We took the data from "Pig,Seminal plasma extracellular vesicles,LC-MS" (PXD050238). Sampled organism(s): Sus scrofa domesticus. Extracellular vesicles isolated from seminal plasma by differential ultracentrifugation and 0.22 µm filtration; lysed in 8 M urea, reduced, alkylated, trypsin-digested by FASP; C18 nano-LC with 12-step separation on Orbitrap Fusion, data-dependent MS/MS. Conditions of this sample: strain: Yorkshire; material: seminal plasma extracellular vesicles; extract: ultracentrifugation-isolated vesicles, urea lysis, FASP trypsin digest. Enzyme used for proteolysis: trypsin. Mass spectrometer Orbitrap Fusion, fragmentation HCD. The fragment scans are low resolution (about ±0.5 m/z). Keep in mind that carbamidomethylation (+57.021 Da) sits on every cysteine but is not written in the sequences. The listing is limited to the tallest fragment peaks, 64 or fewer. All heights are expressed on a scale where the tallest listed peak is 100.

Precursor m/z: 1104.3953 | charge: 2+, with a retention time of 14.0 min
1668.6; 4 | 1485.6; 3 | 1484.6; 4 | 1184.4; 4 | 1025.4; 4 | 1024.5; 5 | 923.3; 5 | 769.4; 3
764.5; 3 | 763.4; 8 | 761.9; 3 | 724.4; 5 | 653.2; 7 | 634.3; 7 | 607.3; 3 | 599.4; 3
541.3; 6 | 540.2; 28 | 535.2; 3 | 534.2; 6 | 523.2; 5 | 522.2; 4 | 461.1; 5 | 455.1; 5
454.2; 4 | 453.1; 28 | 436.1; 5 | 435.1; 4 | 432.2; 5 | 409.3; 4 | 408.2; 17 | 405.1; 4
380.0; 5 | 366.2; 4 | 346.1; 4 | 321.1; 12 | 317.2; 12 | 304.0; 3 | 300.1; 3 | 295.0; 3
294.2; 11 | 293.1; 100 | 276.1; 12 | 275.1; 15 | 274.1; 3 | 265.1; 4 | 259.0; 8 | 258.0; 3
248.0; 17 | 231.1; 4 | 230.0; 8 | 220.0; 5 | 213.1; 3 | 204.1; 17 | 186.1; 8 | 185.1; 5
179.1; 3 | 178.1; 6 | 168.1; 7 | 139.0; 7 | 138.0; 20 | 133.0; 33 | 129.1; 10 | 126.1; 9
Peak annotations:
133.0 → y1
293.1 → y2
453.1 → y3
540.2 → y4
653.2 → y5
724.4 → y6
230.0 → b2
634.3 → b5
763.4 → b6
923.3 → b7
1484.6 → b12
1668.6 → b14
275.1 → y2-H2O
435.1 → y3-H2O
436.1 → y3-NH3
522.2 → y4-H2O
523.2 → y4-NH3
213.1 → b2-NH3
317.2 → a3
454.2 → y3 isotope
541.3 → y4 isotope
764.5 → b6 isotope
1485.6 → b12 isotope
Plausible peptides:
1) TKDCEECTCGQDAISCCN (confidence 98%)
Mass error: +3.0 ppm
Explained intensity: 53%
Cleavages seen: 10 of 17
Neutral mass: 2206.776 Da
Cleavage: one end was not made by the enzyme
Order not fixed by the main ion series: T1-K2, D3-E5, T8-D12